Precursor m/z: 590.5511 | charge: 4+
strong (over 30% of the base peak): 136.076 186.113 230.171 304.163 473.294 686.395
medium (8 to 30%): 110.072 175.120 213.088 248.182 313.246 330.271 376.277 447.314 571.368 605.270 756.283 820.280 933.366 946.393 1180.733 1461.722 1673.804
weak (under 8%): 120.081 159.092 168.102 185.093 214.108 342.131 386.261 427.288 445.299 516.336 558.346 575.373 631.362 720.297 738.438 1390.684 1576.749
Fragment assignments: 159.092 is imm(W), 175.120 is y1, 230.171 is whole tag, 304.163 is y2, 342.131 is int(PED), 516.336 is int(ASK(tmt)), 571.368 is b2, 605.270 is y4, 631.362 is int(DASK(tmt)), 686.395 is b3, 720.297 is y5, 946.393 is y7, 1390.684 is y9, 1461.722 is y10, 1576.749 is y11, 1673.804 is y12
Likeliest peptide: (tmt)-IK(succ)DPDASK(tmt)PEDWDER
Match confidence: 85%
Formula: C97[13C]8H161N23[15N]2O36; Precursor mass error: +0.3 ppm; Intensity explained: 49%; Bonds covered: 10 of 14; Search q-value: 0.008; Source protein: Calreticulin (CALR, P27797); Location: 208-222; Organism: Homo sapiens; Neutral mass: 2358.175 Da; Residues whose order the peaks leave open: I1-K2, S7-K8, P9-E10, W12-D13

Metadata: Organism: Homo sapiens. Recorded for this sample: strain: iPSC line with NKX2-1 GFP and SFTPC tdTomato reporters; material: iPSC-derived alveolar epithelial type 2 cells; genotype: doxycycline-inducible KRAS G12D in AAVS1; extract: whole proteome; tmt mix: doxycycline vs vehicle. The proteins were cleaved with trypsin. The instrument used was Q Exactive HF-X. Where isotope peaks gave a fragment's charge, it was converted to its singly charged m/z.